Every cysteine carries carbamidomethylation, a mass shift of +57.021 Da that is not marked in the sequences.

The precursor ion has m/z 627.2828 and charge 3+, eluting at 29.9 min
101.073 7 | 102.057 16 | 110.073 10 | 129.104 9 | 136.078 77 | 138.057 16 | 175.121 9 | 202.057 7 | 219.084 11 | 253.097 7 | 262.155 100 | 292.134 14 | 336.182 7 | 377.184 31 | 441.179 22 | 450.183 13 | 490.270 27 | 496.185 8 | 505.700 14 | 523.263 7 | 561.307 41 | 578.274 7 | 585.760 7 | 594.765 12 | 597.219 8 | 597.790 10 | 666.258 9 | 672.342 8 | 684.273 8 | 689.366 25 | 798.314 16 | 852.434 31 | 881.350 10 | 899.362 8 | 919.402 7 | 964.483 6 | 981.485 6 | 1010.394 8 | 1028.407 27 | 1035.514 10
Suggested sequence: HDQDTSNTEYQALN(deam)SR - 0.99
Mods: deamidation on N14 | Molecular formula: C75H114N24O33 | Error: +15.2 ppm | Intensity explained: 83% | Protein match: Oligopeptidase F (pepF, A0A1D2KUE0) | Protein positions: 82-97 | Neutral mass: 1878.827 Da
Marked peaks:
- 101.073: imm Q
- 102.057: imm E
- 110.073: imm H
- 136.078: imm Y
- 175.121: y1
- 253.097: b2
- 262.155: y2
- 292.134: int(YQ)
- 336.182: y6-H2O^2
- 377.184: y3
- 441.179: b8-H2O^2
- 450.183: b8^2
- 490.270: y4
- 496.185: b4
- 505.700: b9-H2O^2
- 561.307: y5
- 666.258: b6-H2O
- 672.342: y6-NH3
- 684.273: b6
- 689.366: y6
- 798.314: b7
- 852.434: y7
- 881.350: b8-H2O
- 899.362: b8
- 981.485: y8
- 1010.394: b9-H2O
- 1028.407: b9

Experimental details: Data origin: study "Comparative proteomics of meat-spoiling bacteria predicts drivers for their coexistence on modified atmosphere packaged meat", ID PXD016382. Conditions of this sample: material: bacterial cells; medium: meat simulation medium; time: exponential growth phase. Digestion: trypsin. Spectra were recorded on Q Exactive HF-X using HCD fragmentation.